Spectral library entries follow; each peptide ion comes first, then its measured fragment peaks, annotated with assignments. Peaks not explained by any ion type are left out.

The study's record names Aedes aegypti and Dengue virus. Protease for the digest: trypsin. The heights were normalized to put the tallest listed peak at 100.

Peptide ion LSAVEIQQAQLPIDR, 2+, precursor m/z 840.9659
(143.117 8%) int AV-CO
(171.112 7%) int AV
(173.128 6%) a2
(175.118 36%) y1
(183.112 16%) b2-H2O
(201.123 9%) b2
(229.117 11%) int VE
(254.149 39%) b3-H2O
(258.145 8%) int SAV
(272.159 21%) b3
(290.144 7%) y2
(300.155 9%) int AVE
(343.234 15%) a4
(371.231 9%) b4
(387.186 15%) int SAVE
(472.276 7%) a5
(482.262 13%) b5-H2O
(483.256 9%) y4-NH3
(500.280 100%) b5
(613.363 32%) b6
(724.396 6%) b7-NH3
(741.422 26%) b7
(812.461 43%) y7
(923.493 8%) b9-NH3
(940.518 48%) b9
(1050.563 5%) b10-H2O
(1051.553 18%) b10-NH3
(1068.577 69%) b10
(1181.661 44%) b11
(1293.692 6%) y11-NH3
(1310.705 45%) y11
Match probability: 0.99

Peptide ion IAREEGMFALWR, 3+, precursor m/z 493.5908
(102.055 8%) imm(E)
(104.053 12%) imm(M)
(120.081 100%) imm(F)
(157.133 6%) a2
(158.092 6%) y1-NH3
(159.091 10%) imm(W)
(175.119 32%) y1
(191.117 7%) int FA-CO
(219.112 6%) int FA
(344.170 11%) y2-NH3
(361.197 24%) y2
(474.281 38%) y3
(545.318 54%) y4
(599.312 9%) b5
(656.335 36%) b6
(683.339 7%) y11^2
(692.386 35%) y5
(759.379 27%) a7
(787.370 33%) b7
(906.448 8%) a8
(934.437 7%) b8
Match probability: 0.99

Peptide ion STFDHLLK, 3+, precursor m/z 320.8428
(74.061 22%) y1^2
(84.081 63%) imm(K-NH3)
(86.097 60%) imm(L/I)
(110.072 29%) imm(H)
(120.081 100%) imm(F)
(129.102 48%) y1-H2O
(130.086 41%) y1-NH3
(147.113 44%) y1
(161.092 30%) a2
(189.087 12%) b2
(223.155 8%) int HL-CO
(251.150 18%) int HL
(253.093 25%) int DH
(255.673 10%) y4^2
(260.196 15%) y2
(313.187 8%) y5^2
(366.177 32%) int DHL
(373.281 11%) y3
(386.721 12%) y6^2
(400.161 23%) int FDH
(479.260 7%) int DHLL
(510.339 15%) y4
(513.246 11%) int FDHL
(625.366 22%) y5
Match probability: 0.99

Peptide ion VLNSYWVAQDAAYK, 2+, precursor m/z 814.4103
(129.102 13%) y1-H2O
(136.076 36%) imm(Y)
(147.113 12%) y1
(159.092 18%) imm(W)
(185.165 68%) a2
(202.082 19%) int NS
(213.159 49%) b2
(228.134 12%) int LN
(258.108 8%) int DAA
(310.176 21%) y2
(327.202 19%) b3
(347.134 12%) int NSY-H2O
(365.145 26%) int NSY
(381.213 18%) y3
(386.166 9%) int AQDA
(396.224 14%) b4-H2O
(414.238 10%) b4
(437.182 8%) int SYW
(452.250 30%) y4
(551.222 10%) int NSYW
(567.276 23%) y5
(678.309 9%) y6-NH3
(695.336 22%) y6
(766.372 99%) y7
(865.440 78%) y8
(1051.519 100%) y9
(1214.584 26%) y10
(1301.618 19%) y11
(1415.660 20%) y12
Match probability: 0.99